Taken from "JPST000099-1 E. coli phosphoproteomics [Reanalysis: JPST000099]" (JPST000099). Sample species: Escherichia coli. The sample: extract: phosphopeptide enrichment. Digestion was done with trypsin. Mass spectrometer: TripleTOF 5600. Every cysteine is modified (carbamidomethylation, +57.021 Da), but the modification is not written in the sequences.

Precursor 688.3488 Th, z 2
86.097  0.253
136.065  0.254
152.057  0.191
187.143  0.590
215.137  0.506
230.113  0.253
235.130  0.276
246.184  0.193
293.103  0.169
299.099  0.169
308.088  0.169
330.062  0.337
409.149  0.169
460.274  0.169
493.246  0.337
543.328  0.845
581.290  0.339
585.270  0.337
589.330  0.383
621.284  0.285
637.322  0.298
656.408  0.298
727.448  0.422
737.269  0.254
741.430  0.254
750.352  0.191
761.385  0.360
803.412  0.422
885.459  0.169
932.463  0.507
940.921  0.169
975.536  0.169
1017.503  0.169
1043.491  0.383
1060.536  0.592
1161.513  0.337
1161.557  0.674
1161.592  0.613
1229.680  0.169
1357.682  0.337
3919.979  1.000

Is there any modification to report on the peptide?
The answer is no.

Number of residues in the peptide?
12 residues.

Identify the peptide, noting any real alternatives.
TLTQEDVEALEK, confident, 99%

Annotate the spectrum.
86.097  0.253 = Imm-L/I
136.065  0.254 = ?
152.057  0.191 = ?
187.143  0.590 = a2
215.137  0.506 = b2
230.113  0.253 = ?
235.130  0.276 = ?
246.184  0.193 = ?
293.103  0.169 = ?
299.099  0.169 = ?
308.088  0.169 = ?
330.062  0.337 = ?
409.149  0.169 = ?
460.274  0.169 = y4
493.246  0.337 = ?
543.328  0.845 = ?
581.290  0.339 = y10^2
585.270  0.337 = ?
589.330  0.383 = y5
621.284  0.285 = ?
637.322  0.298 = ?
656.408  0.298 = ?
727.448  0.422 = ?
737.269  0.254 = ?
741.430  0.254 = ?
750.352  0.191 = ?
761.385  0.360 = ?
803.412  0.422 = y7
885.459  0.169 = ?
932.463  0.507 = y8
940.921  0.169 = ?
975.536  0.169 = ?
1017.503  0.169 = ?
1043.491  0.383 = y9-17
1060.536  0.592 = y9
1161.513  0.337 = ?
1161.557  0.674 = y10
1161.592  0.613 = ?
1229.680  0.169 = ?
1357.682  0.337 = ?
3919.979  1.000 = ?

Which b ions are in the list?
b2.